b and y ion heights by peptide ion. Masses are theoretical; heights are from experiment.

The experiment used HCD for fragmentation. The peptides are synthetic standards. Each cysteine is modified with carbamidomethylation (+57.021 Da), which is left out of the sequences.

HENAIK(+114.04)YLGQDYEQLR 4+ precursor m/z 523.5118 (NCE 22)
175.119 130 y1
208.634 20 y3(2+)
267.109 50 b2
273.156 20 y4(2+)
283.140 70 b5(2+)
288.203 160 y2
354.687 140 y5(2+)
381.152 100 b3
404.209 170 b6(2+)
412.201 30 y6(2+)
416.262 519 y3
452.189 969 b4
461.893 50 b11(3+)
485.741 50 b7(2+)
504.741 90 y8(2+)
542.283 270 b8(2+)
545.304 989 y4
561.283 80 y9(2+)
565.273 519 b5
570.793 80 b9(2+)
634.823 170 b10(2+)
642.815 200 y10(2+)
692.336 999 b11(2+)
708.367 370 y5
763.884 939 y11(2+)
773.868 160 b12(2+)
807.411 70 b6
823.394 390 y6
838.389 60 b13(2+)
970.474 40 b7
1008.474 70 y8

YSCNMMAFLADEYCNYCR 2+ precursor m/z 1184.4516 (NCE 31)
175.119 200 y1
335.150 190 y2
411.133 90 b3
498.213 180 y3
525.176 100 b4
612.256 110 y4
656.217 200 b5
772.286 330 y5
935.350 420 y6
1064.392 579 y7
1179.419 529 y8
1250.457 999 y9
1363.541 879 y10
1510.609 679 y11
1581.646 410 y12
1712.687 100 y13

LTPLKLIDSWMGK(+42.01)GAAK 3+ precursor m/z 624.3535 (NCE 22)
215.139 210 b2
346.208 30 y4
352.692 30 y7(2+)
445.731 10 y8(2+)
573.336 120 y6
704.376 80 y7
723.892 10 y13(2+)
828.961 999 y15(2+)
977.487 10 y9
981.598 10 b9
1167.677 30 b10

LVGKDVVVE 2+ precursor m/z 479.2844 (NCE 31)
148.060 919 y1
213.160 170 b2
247.129 500 y2
398.276 60 b4
422.742 70 y8(2+)
513.303 160 b5
612.372 470 b6
711.440 999 b7
745.409 320 y7
810.508 120 b8
844.477 80 y8

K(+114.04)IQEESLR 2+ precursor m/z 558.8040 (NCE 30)
175.119 100 y1
288.203 40 y2
356.229 180 b2
375.235 90 y3
484.288 90 b3
504.278 140 y4
633.320 250 y5
742.373 20 b5
761.379 999 y6
874.463 250 y7
942.489 30 b7

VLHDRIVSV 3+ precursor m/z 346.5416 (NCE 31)
118.086 330 y1
205.118 110 y2
213.160 150 b2
304.187 150 y3
311.177 999 b5(2+)
350.219 80 b3
367.719 519 b6(2+)
413.233 60 y7(2+)
417.253 140 b7(2+)
460.769 80 b8(2+)
465.246 30 b4
621.347 549 b5
688.399 60 y6
734.431 290 b6
833.499 50 b7

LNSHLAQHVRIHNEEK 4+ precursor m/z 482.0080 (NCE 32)
147.113 290 y1
228.134 140 b2
276.155 310 y2
387.876 100 y9(3+)
452.225 120 b4
454.241 110 y11(3+)
463.246 30 y7(2+)
469.597 50 b12(3+)
491.936 60 y12(3+)
507.611 80 b13(3+)
512.780 230 y8(2+)
519.241 120 y4
537.622 809 y13(3+)
550.625 70 b14(3+)
566.633 689 y14(3+)
581.310 380 y9(2+)
593.640 220 b15(3+)
604.647 729 y15(3+)
645.339 190 y10(2+)
656.300 90 y5
680.858 859 y11(2+)
737.400 999 y12(2+)
769.384 120 y6
805.929 160 y13(2+)
925.485 60 y7
1024.553 30 y8

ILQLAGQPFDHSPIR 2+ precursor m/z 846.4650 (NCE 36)
175.119 130 y1
227.175 290 b2
355.234 619 b3
385.256 180 y3
468.318 80 b4
472.288 150 y4
484.751 100 y8(2+)
539.355 40 b5
577.291 30 y10(2+)
596.377 20 b6
609.347 999 y5
669.352 20 y12(2+)
724.374 130 y6
871.442 50 y7
968.495 949 y8
1096.553 70 y9
1153.575 599 y10
1224.612 569 y11
1337.696 270 y12
1465.755 90 y13

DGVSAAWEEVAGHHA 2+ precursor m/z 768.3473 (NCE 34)
173.056 250 b2
227.114 869 y2
272.124 619 b3
359.156 290 b4
364.173 490 y3
421.194 619 y4
430.193 230 b5
492.231 809 y5
501.230 300 b6
518.236 80 y9(2+)
553.754 80 y10(2+)
589.273 50 y11(2+)
591.300 460 y6
632.789 60 y12(2+)
687.310 80 b7
720.342 569 y7
816.352 60 b8
849.385 729 y8
1035.464 999 y9
1106.501 609 y10
1177.538 170 y11
1264.571 300 y12

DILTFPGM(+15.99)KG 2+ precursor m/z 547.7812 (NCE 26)
204.134 50 y2
229.118 769 b2
326.660 70 y6(2+)
342.202 270 b3
351.170 20 y3
408.191 50 y4
433.726 200 y8(2+)
443.250 190 b4
505.244 999 y5
590.318 10 b5
652.312 500 y6
753.360 699 y7
866.444 579 y8

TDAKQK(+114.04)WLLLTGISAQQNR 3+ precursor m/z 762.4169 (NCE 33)
175.119 150 y1
217.082 290 b2
288.119 70 b3
289.162 40 y2
417.220 60 y3
486.749 40 b7(2+)
543.291 110 b8(2+)
544.273 90 b5
545.279 140 y4
599.833 110 b9(2+)
616.316 250 y5
656.375 70 b10(2+)
703.348 789 y6
706.898 30 b11(2+)
735.409 40 b12(2+)
786.410 100 b6
816.432 230 y7
873.454 859 y8
972.490 110 b7
974.501 999 y9
1085.574 140 b8
1087.585 400 y10
1198.658 80 b9
1200.670 190 y11
1311.742 30 b10
1313.754 40 y12

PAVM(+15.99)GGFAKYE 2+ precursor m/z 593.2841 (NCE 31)
148.060 130 y1
169.097 999 b2
268.166 460 b3
311.124 969 y2
415.201 240 b4
439.219 260 y3
459.705 110 y8(2+)
510.256 120 y4
519.758 470 b10(2+)
676.312 320 b7
747.349 569 b8
771.367 410 y7
875.444 360 b9
918.403 350 y8
1017.471 270 y9
1088.508 140 y10

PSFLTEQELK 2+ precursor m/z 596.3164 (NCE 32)
147.113 170 y1
185.092 739 b2
260.197 270 y2
332.160 500 b3
389.239 110 y3
445.245 120 b4
517.298 230 y4
546.292 40 b5
646.341 260 y5
675.335 50 b6
747.388 989 y6
803.393 50 b7
860.472 699 y7
932.436 80 b8
1007.541 819 y8
1094.573 999 y9